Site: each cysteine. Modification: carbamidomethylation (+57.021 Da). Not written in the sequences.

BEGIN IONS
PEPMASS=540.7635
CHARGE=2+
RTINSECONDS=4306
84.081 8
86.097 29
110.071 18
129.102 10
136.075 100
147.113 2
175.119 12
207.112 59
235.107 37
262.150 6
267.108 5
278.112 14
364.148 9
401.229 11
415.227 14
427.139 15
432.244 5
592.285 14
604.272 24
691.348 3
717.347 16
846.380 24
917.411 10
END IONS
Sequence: YAELGDEGVK
ID confidence: 90%
Modified residues: none
Explained intensity: 62%
Backbone bonds with an ion: 4 of 9
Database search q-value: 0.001
From protein: Exopolyphosphatase (ppx, Q88CG5)
Species: Pseudomonas putida
Observed mass: 1079.512 Da
Labelled peaks: y1+ 147.113, y4+ 432.244, b2+ 235.107, b3+ 364.148, y1-H2O+ 129.102, y4-NH3+ 415.227, a2+ 207.112, immonium K-NH3 84.081, immonium L/I 86.097, immonium Y 136.075

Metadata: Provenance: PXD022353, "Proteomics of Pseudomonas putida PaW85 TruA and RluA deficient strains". Origin (species): Pseudomonas putida KT2440. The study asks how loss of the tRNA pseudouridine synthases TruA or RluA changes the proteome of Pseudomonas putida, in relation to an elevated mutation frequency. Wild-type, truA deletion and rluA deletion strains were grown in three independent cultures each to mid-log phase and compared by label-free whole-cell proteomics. Proteins were cut into peptides with trypsin. Source instrument: LTQ Orbitrap XL.